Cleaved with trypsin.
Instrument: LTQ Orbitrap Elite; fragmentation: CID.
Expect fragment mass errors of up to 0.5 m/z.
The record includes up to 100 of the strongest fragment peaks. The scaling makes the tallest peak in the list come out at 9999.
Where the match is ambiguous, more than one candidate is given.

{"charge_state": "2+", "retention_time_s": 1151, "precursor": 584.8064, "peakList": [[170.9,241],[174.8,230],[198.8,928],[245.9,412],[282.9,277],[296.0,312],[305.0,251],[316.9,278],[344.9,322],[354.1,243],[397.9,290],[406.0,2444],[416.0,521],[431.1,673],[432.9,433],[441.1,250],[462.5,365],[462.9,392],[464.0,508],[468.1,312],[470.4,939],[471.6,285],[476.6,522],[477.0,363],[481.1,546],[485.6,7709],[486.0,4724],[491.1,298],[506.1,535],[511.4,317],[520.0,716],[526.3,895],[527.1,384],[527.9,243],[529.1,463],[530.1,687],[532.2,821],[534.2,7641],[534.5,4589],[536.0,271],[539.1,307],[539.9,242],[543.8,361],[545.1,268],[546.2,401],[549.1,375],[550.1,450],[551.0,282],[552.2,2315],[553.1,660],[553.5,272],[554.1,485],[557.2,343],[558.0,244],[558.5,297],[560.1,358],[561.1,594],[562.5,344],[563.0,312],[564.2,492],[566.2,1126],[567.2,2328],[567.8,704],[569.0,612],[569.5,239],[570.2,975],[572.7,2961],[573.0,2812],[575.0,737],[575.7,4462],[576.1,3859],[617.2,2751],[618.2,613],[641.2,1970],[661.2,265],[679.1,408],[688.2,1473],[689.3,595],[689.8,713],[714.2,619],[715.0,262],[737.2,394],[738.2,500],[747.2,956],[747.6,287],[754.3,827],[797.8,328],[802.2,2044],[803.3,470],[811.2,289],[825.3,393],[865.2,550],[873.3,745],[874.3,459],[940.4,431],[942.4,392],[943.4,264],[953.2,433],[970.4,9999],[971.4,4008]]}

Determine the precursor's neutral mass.
That works out to 1167.598 Da: (m/z − 1.00728) × 2.

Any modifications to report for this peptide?
No reportable modification.

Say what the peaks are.
245.9,y_2 +AR
431.1,y_4 +NA
530.1,y_5 +V
617.2,y_6 +S
688.2,y_7 +A
802.2,y_8 +N
873.3,y_9 +A
970.4,y_10 +P
485.6,y_10^2
534.5,y_11^2 +P
296.0,b_3 +TPP
481.1,b_5 +AN
552.2,b_6 +A
738.2,b_8 +SV
464.0,b_5-NH3
170.9,a_2
575.7,precursor-H2O^2
553.1,b_6 M+1
618.2,y_6 M+1
689.3,y_7 M+1
803.3,y_8 M+1
874.3,y_9 M+1
971.4,y_10 M+1

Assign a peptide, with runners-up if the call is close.
TPPANASVNAAR (99%)